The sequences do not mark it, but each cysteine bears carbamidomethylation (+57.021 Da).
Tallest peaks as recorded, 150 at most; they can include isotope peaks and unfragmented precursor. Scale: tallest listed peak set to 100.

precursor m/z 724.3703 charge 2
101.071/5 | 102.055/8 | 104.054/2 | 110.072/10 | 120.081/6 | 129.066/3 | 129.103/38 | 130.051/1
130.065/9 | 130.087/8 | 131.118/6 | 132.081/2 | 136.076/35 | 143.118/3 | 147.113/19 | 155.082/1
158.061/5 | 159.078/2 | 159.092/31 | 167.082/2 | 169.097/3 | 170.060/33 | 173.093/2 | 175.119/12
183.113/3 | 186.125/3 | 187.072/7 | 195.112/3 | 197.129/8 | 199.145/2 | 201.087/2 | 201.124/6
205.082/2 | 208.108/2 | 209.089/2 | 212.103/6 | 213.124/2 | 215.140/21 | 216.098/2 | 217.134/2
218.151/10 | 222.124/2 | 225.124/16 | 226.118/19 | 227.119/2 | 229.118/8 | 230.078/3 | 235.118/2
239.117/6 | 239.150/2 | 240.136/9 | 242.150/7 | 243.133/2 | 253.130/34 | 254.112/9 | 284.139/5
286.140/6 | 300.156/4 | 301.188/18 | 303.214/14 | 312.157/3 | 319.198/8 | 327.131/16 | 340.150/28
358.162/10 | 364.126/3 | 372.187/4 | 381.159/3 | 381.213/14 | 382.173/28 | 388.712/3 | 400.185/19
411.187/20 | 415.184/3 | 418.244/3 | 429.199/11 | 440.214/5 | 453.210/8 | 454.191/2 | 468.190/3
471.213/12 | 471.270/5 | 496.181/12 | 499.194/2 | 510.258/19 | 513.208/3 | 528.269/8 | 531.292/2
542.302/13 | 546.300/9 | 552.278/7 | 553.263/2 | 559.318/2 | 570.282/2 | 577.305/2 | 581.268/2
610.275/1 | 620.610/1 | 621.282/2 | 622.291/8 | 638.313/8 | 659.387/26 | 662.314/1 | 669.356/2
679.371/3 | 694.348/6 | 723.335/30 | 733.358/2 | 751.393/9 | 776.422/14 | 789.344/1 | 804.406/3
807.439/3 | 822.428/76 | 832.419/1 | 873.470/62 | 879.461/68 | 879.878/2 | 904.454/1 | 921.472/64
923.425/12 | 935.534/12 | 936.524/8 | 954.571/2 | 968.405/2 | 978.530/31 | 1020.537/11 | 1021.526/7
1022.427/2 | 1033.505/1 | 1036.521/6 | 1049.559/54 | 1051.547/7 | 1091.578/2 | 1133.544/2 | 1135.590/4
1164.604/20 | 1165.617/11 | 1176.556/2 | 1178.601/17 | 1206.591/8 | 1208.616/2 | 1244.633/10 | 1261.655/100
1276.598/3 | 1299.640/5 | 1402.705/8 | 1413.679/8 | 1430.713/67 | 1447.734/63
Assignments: 101.071 (imm(Q)); 129.103 (y1-H2O+); 130.087 (y1-NH3+); 136.076 (imm(Y)); 147.113 (y1+); 159.092 (imm(W)); 284.139 (b2+); 303.214 (y2+); 327.131 (internal PND); 381.159 (b3-NH3+); 418.244 (y3+); 440.214 (internal PNDL); 496.181 (b4-NH3+); 513.208 (b4+); 546.300 (y4+); 659.387 (y5+); 935.534 (y7+); 1164.604 (y9+); 1165.617 (y9+ isotope); 1244.633 (y10-NH3+); 1261.655 (y10+); 1447.734 (p+)
Call: WPNDLYLQDRK
P(correct): 99%
PTMs: none
Molecular formula: C66H98N18O19
Precursor error: +0.3 ppm
Intensity explained: 27%
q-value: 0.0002
Taxon: Escherichia coli
Precursor neutral mass: 1446.726 Da

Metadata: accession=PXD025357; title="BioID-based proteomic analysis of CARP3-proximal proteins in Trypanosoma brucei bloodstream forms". Derived from Trypanosoma brucei. BioID streptavidin enrichment; short SDS-PAGE single band, reduction, alkylation, in-gel trypsin digest; nanoLC C18 108 min gradient on Q Exactive, positive mode, top-12 data-dependent HCD. Experimental condition: material: cells; time: bloodstream form. Digestion was done with trypsin. MS instrument: Q Exactive. Where isotope peaks gave a fragment's charge, it was converted to its singly charged m/z.